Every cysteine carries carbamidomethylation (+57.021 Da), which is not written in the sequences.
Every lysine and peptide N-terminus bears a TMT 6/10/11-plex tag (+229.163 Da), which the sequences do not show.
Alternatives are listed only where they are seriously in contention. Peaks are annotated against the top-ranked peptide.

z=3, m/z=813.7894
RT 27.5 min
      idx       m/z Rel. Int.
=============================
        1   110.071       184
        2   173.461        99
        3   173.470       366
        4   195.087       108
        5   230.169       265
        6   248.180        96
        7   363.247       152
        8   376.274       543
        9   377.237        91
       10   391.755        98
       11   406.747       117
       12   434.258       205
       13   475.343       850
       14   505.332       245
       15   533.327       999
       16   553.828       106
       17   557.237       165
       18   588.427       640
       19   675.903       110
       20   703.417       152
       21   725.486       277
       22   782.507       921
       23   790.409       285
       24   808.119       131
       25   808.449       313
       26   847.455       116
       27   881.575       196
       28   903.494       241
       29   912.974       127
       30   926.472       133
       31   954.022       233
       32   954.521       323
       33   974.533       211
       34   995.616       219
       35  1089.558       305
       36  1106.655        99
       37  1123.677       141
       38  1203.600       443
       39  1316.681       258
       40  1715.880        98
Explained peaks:
y1 376.274
y2 475.343
y3 588.427
y4 725.486
y4++ 363.247
y5 782.507
y5++ 391.755
y6 881.575
y7 995.616
y8 1123.677
y11++ 675.903
y16++ 954.022
b1 377.237
b2 434.258
b3 533.327
b5 790.409
b6 903.494
b7 974.533
b8 1089.558
b10 1203.600
b11 1316.681
b16++ 926.472
y8-NH3 1106.655
y8-NH3++ 553.828
a3 505.332
precursor-NH3+++ 808.119
internal GH 195.087
internal PCIAD 557.237
Imm-H 110.071
intact tag 230.169
precursor-NH3+++ isotope 808.449
y16++ isotope 954.521
Match: FGVPCIADGGIQNVGHIVK (high)
Modifications: only the fixed ones; Chemical formula: C104[13C]8H181N27[15N]2O29S; Error: -1.9 ppm; Bond coverage: 16 of 18; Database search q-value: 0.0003; Taxon: Chaetomium thermophilum

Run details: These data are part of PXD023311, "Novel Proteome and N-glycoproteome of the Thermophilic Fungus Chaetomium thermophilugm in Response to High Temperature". The sample derives from Thermochaetoides thermophila. Recorded for this sample: strain: CGMCC 3.17990; material: mycelium; medium: CCM medium; time: 3 days growth; temperature: 30, 50 and 55 °C mixed in one TMT set; fraction: 1. Proteins were proteolysed with trypsin. Fragmentation by HCD; spectra measured on Q Exactive Plus.